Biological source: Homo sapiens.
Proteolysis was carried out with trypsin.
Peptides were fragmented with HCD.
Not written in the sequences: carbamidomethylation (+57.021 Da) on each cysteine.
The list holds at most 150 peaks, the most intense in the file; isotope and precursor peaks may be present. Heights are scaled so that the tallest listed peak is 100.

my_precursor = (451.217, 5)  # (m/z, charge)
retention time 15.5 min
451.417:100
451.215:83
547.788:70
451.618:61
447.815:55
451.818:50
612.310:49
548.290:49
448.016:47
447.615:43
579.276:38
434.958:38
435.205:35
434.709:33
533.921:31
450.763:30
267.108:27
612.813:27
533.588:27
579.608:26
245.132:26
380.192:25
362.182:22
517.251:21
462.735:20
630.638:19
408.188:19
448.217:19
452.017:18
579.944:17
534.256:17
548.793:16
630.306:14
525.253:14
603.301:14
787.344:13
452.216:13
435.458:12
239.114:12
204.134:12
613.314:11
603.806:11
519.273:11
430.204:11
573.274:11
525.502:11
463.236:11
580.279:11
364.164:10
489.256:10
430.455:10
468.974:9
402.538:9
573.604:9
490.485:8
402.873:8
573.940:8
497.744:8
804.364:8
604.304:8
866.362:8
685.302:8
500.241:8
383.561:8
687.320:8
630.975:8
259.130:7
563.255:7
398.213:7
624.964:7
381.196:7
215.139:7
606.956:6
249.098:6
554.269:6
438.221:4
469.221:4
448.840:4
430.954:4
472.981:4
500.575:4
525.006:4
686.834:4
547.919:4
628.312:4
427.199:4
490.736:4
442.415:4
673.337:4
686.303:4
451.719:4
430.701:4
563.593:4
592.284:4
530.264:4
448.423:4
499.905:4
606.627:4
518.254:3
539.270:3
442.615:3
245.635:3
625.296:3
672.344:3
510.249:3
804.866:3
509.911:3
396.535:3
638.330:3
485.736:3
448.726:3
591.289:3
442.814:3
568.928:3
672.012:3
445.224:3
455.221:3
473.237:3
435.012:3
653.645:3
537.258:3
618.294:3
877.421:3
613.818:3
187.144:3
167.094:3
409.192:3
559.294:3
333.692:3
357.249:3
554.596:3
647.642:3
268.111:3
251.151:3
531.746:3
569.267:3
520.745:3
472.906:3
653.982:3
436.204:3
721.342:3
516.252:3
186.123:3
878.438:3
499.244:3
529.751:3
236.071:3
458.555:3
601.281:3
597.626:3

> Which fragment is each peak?
204.134 y2+ +GK
364.164 y3+ +C
435.205 y4+ +A
499.905 y12+++
533.588 y13+++ +T
579.276 y14+++ +H
624.964 y15+++ +H
267.108 b2+ +HE
380.192 b3+ +I
517.251 b4+ +H
259.130 b4++
472.906 b11+++
568.928 b13+++ +QC
606.627 b14+++ +L
630.306 b15+++ +A
186.123 y2-H2O+
249.098 b2-H2O+
362.182 b3-H2O+
499.244 b4-H2O+
239.114 a2+
489.256 a4+
447.615 prec-H2O^5
447.815 prec-NH3^5
451.215 prec^5
268.111 b2+ isotope
381.196 b3+ isotope
436.204 y4+ isotope
448.016 prec-NH3^5 isotope
448.217 prec-NH3^5 2nd isotope
451.417 prec^5 isotope
451.618 prec^5 2nd isotope
451.818 prec^5 3rd isotope
473.237 b11+++ isotope
518.254 b4+ isotope
533.921 y13+++ isotope
534.256 y13+++ 2nd isotope
569.267 b13+++ isotope
579.608 y14+++ isotope
579.944 y14+++ 2nd isotope
580.279 y14+++ 3rd isotope
606.956 b14+++ isotope
625.296 y15+++ isotope
630.638 b15+++ isotope
630.975 b15+++ 2nd isotope

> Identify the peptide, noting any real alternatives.
HEIHHTGERRYQCLACGK
Match confidence: confident

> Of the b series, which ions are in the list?
b2, b3, b4, b11, b13, b14 and b15.

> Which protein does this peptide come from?
Transcriptional regulator Kaiso (ZBTB33, Q86T24), residues 540 to 557.